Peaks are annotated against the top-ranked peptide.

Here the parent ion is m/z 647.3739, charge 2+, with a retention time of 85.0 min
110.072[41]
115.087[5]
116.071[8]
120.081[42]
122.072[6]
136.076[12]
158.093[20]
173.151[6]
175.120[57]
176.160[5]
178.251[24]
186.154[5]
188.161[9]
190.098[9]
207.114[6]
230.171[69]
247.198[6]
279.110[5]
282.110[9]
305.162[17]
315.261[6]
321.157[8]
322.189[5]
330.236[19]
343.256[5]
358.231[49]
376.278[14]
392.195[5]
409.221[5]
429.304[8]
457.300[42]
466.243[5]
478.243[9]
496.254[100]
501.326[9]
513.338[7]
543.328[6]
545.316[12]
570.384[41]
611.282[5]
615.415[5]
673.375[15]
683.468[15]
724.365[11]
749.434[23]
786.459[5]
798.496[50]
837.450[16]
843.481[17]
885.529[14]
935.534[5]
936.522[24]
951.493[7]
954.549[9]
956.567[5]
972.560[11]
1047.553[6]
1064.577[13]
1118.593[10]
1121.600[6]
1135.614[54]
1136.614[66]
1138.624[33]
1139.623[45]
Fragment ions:
175.120	y1
749.434	y7
951.493	y9
343.256	b1
545.316	b3
673.375	b5
786.459	b6
843.481	b7
956.567	b8
158.093	y1-NH3
321.157	y2-NH3
315.261	a1
136.076	immonium Y
230.171	whole tag
ID: (+229.16)-LSDAGIGIYR, very strong
PTMs: a TMT 6/10/11-plex tag on the N-terminus
Chemical formula: C55[13C]4H97N14[15N]O17
Precursor mass error: +3.2 ppm
Share of listed intensity explained: 22%
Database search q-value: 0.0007
Organism: Desulfitobacterium hafniense
Measured neutral mass: 1292.733 Da
Order not shown by the fragments: S2-D3, A4-G5

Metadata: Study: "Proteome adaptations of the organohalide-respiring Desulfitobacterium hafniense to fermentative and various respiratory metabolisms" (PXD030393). In terms of species, the sample is from Desulfitobacterium hafniense DCB-2. The sample: strain: DCB-2; material: cells; extract: OFF-Gel peptide fraction; fraction: 05. Digestion of the proteins employed trypsin. Instrument and fragmentation method: Orbitrap Fusion Lumos, HCD.